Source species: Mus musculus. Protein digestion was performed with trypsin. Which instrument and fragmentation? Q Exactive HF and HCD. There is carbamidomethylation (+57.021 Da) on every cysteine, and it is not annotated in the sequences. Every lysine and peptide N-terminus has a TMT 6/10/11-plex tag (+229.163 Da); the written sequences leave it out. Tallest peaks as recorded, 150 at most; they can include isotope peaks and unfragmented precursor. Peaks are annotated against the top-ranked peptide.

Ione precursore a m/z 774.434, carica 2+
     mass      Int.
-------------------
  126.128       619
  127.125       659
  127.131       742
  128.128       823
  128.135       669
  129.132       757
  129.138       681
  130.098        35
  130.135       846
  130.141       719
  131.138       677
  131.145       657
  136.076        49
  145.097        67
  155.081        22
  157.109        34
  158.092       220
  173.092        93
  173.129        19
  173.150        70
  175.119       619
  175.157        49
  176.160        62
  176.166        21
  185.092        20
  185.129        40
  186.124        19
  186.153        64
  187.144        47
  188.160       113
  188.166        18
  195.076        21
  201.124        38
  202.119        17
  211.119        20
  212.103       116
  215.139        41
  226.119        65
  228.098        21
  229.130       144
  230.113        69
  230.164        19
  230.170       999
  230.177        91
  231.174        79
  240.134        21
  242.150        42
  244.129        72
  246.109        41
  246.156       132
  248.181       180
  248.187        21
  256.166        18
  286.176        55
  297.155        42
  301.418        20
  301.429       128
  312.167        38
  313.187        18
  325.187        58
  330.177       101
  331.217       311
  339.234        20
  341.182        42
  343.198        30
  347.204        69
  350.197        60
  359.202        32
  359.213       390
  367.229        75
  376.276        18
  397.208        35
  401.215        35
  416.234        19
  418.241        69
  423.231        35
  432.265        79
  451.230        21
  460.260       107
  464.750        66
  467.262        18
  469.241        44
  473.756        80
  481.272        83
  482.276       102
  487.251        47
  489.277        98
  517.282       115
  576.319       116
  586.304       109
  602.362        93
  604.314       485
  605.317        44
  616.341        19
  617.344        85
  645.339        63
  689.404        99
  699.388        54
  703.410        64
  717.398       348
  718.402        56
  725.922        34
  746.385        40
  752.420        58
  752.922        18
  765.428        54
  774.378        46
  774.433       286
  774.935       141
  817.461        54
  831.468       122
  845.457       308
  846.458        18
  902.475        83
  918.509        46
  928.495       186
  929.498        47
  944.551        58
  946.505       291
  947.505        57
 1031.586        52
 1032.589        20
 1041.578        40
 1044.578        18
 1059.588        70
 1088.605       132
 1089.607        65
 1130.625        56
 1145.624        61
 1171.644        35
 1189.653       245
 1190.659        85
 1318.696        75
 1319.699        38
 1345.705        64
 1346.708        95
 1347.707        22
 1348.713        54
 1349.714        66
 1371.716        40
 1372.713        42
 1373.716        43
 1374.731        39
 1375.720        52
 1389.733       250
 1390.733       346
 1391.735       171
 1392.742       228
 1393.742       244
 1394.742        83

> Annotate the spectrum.
y1 +R	175.119
y2 +A	246.156
y3 +T	347.204
y4 +A	418.241
y5 +A	489.277
y6 +I	602.362
y7 +T	703.410
y8 +Q	831.468
y8++	416.234
y9 +I	944.551
y10 +S	1031.586
y11 +G	1088.605
y12 +T	1189.653
b1 +E	359.213
b2 +T	460.260
b3 +G	517.282
b4 +S	604.314
b5 +I	717.398
b6 +Q	845.457
b7 +T	946.505
b8 +I	1059.588
b9 +A	1130.625
y1-H2O	157.109
y1-NH3	158.092
y2-NH3	229.130
y3-NH3	330.177
y4-NH3	401.215
y12-H2O	1171.644
b4-H2O	586.304
b5-H2O	699.388
b7-H2O	928.495
b8-H2O	1041.578
a1	331.217
a2	432.265
a4	576.319
a5	689.404
a6	817.461
a7	918.509
prec-H2O++	765.428
prec++	774.433
internal-AT-CO	145.097
internal-AT-H2O	155.081
internal-AT	173.092
internal-SI-CO	173.129
internal-IA	185.129
internal-TI-CO	187.144
internal-SI	201.124
internal-QT-CO	202.119
internal-QT-H2O	212.103
internal-TI	215.139
internal-AAT-H2O	226.119
internal-TGS-H2O	228.098
internal-QT	230.113
internal-IQ	242.150
internal-AAT	244.129
internal-TGS	246.109
internal-IAA	256.166
internal-TIA	286.176
internal-IQT-H2O	325.187
internal-IQT	343.198
tag ion	230.170
tag reporter	126.128
tag reporter	127.125
tag reporter	127.131
tag reporter	128.128
tag reporter	128.135
tag reporter	129.132
tag reporter	129.138
tag reporter	130.135
tag reporter	130.141
tag reporter	131.138
tag reporter	131.145
tag ion isotope	231.174
b4 isotope	605.317
b5 isotope	718.402
prec++ isotope	774.935
b6 isotope	846.458
b7-H2O isotope	929.498
b7 isotope	947.505
y10 isotope	1032.589
y11 isotope	1089.607
y12 isotope	1190.659

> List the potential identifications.
ETGSIQTIAATAR (99%)

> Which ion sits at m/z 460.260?
m/z: 460.260 | Ion: b2 | Description: the first 2 residues (ET), charge 1+